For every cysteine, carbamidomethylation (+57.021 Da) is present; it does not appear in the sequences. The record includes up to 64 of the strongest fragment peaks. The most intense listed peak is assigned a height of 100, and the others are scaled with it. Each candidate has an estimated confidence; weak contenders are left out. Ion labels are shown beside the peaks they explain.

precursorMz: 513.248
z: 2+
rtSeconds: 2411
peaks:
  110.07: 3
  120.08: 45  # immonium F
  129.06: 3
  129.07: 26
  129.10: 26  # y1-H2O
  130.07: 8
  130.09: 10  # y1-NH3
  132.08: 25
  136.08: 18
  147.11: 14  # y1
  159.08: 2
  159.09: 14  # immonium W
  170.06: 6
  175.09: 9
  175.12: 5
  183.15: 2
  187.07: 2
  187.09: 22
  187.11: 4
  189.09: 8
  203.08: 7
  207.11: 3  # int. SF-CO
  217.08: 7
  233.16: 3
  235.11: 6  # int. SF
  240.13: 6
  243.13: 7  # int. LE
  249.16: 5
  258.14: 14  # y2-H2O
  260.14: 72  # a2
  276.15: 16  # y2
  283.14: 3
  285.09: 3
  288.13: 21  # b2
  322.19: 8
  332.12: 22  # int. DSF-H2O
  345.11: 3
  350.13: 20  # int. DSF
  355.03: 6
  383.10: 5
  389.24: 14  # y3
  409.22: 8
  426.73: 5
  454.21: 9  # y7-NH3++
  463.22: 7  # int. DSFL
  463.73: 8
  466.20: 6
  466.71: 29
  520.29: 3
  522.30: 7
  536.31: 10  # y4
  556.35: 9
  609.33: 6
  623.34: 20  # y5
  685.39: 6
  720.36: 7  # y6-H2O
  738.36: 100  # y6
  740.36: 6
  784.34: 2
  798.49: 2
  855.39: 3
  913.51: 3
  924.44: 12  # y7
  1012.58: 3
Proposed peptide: TWDSFLEK 99%
Mods: none
Monoisotopic mass: 1024.4866 Da
Backbone bonds with an ion: 7 of 7

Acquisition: The sample originates from Homo sapiens. Fragmentation method: HCD.